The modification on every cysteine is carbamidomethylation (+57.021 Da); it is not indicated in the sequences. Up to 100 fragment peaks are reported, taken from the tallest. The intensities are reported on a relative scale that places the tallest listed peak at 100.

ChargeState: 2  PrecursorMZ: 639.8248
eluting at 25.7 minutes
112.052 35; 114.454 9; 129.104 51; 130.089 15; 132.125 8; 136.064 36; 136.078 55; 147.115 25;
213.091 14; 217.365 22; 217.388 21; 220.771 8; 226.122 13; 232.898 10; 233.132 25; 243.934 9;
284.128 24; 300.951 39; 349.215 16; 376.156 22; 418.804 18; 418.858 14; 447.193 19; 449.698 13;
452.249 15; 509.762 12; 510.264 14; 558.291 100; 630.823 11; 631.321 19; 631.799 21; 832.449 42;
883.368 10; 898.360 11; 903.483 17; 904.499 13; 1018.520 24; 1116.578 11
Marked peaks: y10^2+ 558.29; Y immonium 136.08; y1-H2O 129.10; y7 832.45; a2 233.13; y1 147.12; int(PDA) 284.13; y9 1018.52; b3 376.16; b4 447.19; y8 903.48; y3 349.22; y1-NH3 130.09; y8^2+ 452.25; int(PD) 213.09; y9^2+ 13C 510.26; y9^2+ 509.76; p-H2O^2+ 630.82
Potential peptides:
1) YPDAPKEETTK | 0.99
Elemental formula: C56H87N13O21
Theoretical neutral mass: 1277.6139 Da
Explained intensity: 60%
Bond coverage: 6 of 10
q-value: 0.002

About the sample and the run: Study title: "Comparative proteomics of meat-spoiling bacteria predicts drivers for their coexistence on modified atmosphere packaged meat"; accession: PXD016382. Recorded for this sample: material: bacterial cells; medium: meat simulation medium; time: exponential growth phase. Proteins were subjected to digestion with trypsin. How were the spectra acquired? On Q Exactive HF-X, using HCD.